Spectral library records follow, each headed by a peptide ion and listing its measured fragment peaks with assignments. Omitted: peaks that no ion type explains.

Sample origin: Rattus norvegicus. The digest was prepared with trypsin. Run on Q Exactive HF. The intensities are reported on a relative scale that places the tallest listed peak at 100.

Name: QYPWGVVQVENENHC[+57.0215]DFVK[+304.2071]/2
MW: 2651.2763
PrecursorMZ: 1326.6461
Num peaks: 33
256.144 23 PW-CO internal
264.134 29 a2
274.119 14 b2-H2O
284.139 35 PW internal
292.129 15 b2
341.160 61 PWG internal
389.182 15 b3
440.229 59 PWGV internal
451.320 86 y1
539.297 30 PWGVV internal
550.388 25 y2
615.255 65 b5-NH3
667.356 28 PWGVVQ internal
697.456 56 y3
714.324 31 b6-NH3
731.350 17 b6
812.482 30 y4
972.514 63 y5
1109.572 55 y6
1223.616 40 y7
1352.658 19 y8
1466.702 43 y9
1577.727 23 y10-H2O
1595.743 59 y10
1694.811 48 y11
1805.847 45 y12-NH3
1822.869 33 y12
1921.940 54 y13
2021.006 14 y14
2061.004 14 y15-NH3
2078.031 46 y15
2344.137 38 y17-NH3
2361.160 100 y17
Confidence in the match: 99%

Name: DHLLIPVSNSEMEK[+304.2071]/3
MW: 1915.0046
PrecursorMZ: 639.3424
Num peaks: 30
110.071 14 imm H
169.133 14 PV-CO internal
197.128 8 PV internal
202.082 13 SN internal
217.082 7 SE internal
233.095 6 EM-CO internal
253.093 47 b2
261.090 5 EM internal
266.150 6 PVS-H2O internal
284.161 6 PVS internal
305.214 9 cleaved tag
348.167 6 b3-H2O
366.177 76 b3
398.203 6 PVSN internal
451.266 7 a4
451.320 80 y1
461.250 6 b4-H2O
479.261 96 b4
562.351 21 y2-H2O
564.350 12 a5
580.362 79 y2
592.345 100 b5
689.398 17 b6
711.403 70 y3
788.466 15 b7
822.433 7 y4-H2O
840.445 14 y4
875.500 7 b8
927.476 8 y5
1058.563 6 b10-H2O
Confidence in the match: 99%

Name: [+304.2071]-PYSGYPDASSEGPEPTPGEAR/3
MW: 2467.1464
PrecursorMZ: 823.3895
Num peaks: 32
136.076 15 imm Y
175.119 6 y1
213.087 16 PD internal
227.103 5 PE internal
246.156 11 y2
284.124 20 PDA internal
371.156 8 PDAS internal
512.246 7 y5-NH3
529.273 29 y5
537.335 13 a2
565.330 14 b2
652.362 12 b3
681.389 5 a4
691.374 6 b4-H2O
709.385 31 b4
727.373 72 y7
844.452 100 a5
856.415 5 y8
872.447 63 b5
953.468 43 y9
1010.490 72 y10
1084.527 11 b7
1121.520 6 y11-H2O
1127.570 10 a8
1139.533 19 y11
1155.563 7 b8
1226.565 29 y12
1313.597 29 y13
1384.635 18 y14
1499.660 13 y15
1578.702 7 y16-H2O
1596.713 45 y16
Confidence in the match: 99%